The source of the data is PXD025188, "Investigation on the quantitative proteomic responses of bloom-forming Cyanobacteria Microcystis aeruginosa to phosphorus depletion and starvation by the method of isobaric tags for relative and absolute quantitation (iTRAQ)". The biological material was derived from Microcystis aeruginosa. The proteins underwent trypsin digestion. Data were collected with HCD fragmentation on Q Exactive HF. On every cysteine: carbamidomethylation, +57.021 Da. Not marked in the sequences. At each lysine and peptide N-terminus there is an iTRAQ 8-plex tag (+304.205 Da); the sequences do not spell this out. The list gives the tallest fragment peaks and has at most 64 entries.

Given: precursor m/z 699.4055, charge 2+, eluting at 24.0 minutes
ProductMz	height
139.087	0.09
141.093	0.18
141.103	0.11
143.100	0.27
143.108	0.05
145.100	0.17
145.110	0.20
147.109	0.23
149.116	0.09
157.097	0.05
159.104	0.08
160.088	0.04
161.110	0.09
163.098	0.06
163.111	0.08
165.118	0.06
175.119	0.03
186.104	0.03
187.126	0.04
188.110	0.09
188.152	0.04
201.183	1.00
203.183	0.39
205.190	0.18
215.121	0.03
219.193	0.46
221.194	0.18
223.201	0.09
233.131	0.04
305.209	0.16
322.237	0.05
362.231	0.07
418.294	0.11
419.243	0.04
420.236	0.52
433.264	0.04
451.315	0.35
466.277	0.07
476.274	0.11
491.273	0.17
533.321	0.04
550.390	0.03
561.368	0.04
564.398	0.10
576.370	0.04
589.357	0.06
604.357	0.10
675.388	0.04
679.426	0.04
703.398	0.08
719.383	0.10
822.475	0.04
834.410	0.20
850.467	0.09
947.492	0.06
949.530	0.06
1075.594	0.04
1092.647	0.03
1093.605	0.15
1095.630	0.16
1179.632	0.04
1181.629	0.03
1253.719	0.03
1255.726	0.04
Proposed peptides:
1. DIADDLK (0.95)
Modified residues: only the fixed ones
Precursor error: -4.2 ppm
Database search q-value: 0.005
Neutral mass: 1396.796 Da
Matched peaks: [(305.209, "tag ion"), (420.236, "b1"), (451.315, "y1"), (533.321, "b2"), (564.398, "y2"), (604.357, "b3"), (679.426, "y3"), (719.383, "b4"), (834.410, "b5"), (947.492, "b6")]